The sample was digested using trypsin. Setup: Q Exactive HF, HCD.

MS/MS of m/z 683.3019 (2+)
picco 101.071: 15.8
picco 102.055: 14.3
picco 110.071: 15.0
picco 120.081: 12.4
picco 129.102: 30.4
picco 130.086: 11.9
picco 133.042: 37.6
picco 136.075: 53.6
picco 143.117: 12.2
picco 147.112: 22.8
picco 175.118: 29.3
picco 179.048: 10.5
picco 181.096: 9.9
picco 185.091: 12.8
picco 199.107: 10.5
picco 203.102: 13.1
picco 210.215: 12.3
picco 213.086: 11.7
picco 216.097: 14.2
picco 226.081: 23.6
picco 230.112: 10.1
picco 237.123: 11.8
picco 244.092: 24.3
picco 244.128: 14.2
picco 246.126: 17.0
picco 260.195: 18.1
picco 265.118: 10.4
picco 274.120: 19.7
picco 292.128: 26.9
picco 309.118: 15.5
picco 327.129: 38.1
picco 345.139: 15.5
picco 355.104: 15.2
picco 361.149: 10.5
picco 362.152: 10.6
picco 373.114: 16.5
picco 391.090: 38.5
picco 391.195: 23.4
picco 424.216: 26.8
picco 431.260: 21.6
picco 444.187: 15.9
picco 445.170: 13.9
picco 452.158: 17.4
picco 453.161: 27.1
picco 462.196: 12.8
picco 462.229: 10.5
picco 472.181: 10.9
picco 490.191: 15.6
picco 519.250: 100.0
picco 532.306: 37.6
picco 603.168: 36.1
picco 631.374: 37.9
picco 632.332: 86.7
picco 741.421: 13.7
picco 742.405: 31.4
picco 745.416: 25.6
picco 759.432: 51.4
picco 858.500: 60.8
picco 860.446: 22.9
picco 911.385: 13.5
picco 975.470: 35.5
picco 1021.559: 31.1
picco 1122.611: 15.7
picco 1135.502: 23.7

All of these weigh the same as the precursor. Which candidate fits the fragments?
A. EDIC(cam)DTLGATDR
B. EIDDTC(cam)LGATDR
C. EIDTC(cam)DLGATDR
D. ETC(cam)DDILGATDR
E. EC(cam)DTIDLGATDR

D fits best. Counting the matched b and y ions gives 5 for A, 5 for B, 5 for C, 9 for D and 6 for E.

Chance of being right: 0.99
Identified fragments:
102.055 → a1
133.042 → immonium C(cam)
175.118 → y1
203.102 → a2
213.086 → b2-H2O
230.112 → int(GAT)
345.139 → int(GATD)
373.114 → b3-H2O
391.090 → int(C(cam)DD)
391.195 → y3
462.229 → y4
519.250 → y5
603.168 → b5-H2O
632.332 → y6
745.416 → y7
860.446 → y8
975.470 → y9
1135.502 → y10